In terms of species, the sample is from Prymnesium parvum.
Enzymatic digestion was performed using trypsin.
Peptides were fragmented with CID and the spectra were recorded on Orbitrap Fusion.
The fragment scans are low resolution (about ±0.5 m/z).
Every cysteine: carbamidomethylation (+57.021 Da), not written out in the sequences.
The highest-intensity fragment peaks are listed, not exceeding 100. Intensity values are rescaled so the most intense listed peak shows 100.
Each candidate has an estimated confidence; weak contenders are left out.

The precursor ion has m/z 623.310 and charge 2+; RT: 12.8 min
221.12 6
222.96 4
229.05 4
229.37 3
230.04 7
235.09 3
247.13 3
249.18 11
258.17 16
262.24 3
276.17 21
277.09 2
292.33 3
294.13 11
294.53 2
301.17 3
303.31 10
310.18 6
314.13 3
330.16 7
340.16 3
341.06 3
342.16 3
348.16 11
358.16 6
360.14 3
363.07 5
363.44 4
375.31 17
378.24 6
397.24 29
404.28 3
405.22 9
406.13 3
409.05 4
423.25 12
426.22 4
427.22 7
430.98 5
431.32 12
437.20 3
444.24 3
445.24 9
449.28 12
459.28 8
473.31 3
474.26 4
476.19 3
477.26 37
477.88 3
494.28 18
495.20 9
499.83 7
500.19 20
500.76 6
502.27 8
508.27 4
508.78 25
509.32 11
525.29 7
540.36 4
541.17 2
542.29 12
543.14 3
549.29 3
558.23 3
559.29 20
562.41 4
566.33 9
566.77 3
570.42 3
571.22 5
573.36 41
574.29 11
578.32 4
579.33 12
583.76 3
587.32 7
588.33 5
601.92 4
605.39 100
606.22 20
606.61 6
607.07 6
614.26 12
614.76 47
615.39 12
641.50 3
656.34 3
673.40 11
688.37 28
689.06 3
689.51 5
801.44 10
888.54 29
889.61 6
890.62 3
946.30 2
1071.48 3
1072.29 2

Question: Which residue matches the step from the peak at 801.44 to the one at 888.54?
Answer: Gap: 87.10 | Match: serine (S) | Residue mass: 87.03

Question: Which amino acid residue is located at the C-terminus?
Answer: Arginine, R.

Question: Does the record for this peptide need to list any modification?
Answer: No.

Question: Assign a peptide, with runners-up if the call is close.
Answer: NDQSLDAAQKR - firm

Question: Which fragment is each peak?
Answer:
* 230.04 = b2
* 303.31 = y2
* 330.16 = a3
* 340.16 = b3-H2O
* 358.16 = b3
* 427.22 = b4-H2O
* 431.32 = y3
* 445.24 = b4
* 502.27 = y4
* 508.78 = y9++
* 540.36 = b5-H2O
* 558.23 = b5
* 566.33 = y10++
* 573.36 = y5
* 574.29 = y5 iso1
* 614.76 = prec-H2O++
* 656.34 = b6-NH3
* 673.40 = b6
* 688.37 = y6
* 801.44 = y7
* 888.54 = y8
* 889.61 = y8 iso1
* 1071.48 = b10
* 1072.29 = b10 iso1